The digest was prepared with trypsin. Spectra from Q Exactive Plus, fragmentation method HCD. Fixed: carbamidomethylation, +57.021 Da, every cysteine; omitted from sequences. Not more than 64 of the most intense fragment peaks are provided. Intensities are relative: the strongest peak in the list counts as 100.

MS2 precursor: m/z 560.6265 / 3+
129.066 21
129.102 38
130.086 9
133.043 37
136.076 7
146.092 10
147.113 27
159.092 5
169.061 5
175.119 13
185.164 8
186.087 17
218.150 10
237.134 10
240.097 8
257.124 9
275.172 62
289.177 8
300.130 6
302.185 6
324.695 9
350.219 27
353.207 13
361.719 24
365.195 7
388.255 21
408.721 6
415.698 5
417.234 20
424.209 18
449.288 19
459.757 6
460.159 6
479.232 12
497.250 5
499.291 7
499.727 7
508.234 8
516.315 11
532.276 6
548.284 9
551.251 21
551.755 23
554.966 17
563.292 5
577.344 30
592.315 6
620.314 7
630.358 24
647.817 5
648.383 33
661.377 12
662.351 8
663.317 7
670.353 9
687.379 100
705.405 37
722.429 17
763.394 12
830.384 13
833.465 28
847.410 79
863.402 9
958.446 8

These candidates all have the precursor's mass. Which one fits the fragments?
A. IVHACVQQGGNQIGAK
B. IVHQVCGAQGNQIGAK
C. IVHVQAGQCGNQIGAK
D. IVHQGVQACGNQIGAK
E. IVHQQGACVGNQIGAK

C, peptide IVHVQAGQCGNQIGAK.

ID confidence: confident, 99%
Peak identities: internal AG = 129.066; y1-18 = 129.102; y1-17 = 130.086; immonium C(cam) = 133.043; y1 = 147.113; a2 = 185.164; internal GQ = 186.087; y2 = 218.150; internal VH = 237.134; internal QAG = 257.124; y3 = 275.172; b5^2+ = 289.177; internal GNQ = 300.130; b6^2+ = 324.695; b3 = 350.219; b7^2+ = 353.207; internal HVQ = 365.195; y4 = 388.255; b8-17^2+ = 408.721; y8-17^2+ = 415.698; b8^2+ = 417.234; y8^2+ = 424.209; b4 = 449.288; internal QCGN = 460.159; b9^2+ = 497.250; y5-17 = 499.291; y10-17^2+ = 508.234; y5 = 516.315; b5 = 577.344; y6 = 630.358; b6 = 648.383; y7-17 = 670.353; y7 = 687.379; b7 = 705.405; y8-17 = 830.384; b8 = 833.465; y8 = 847.410; y9-17 = 958.446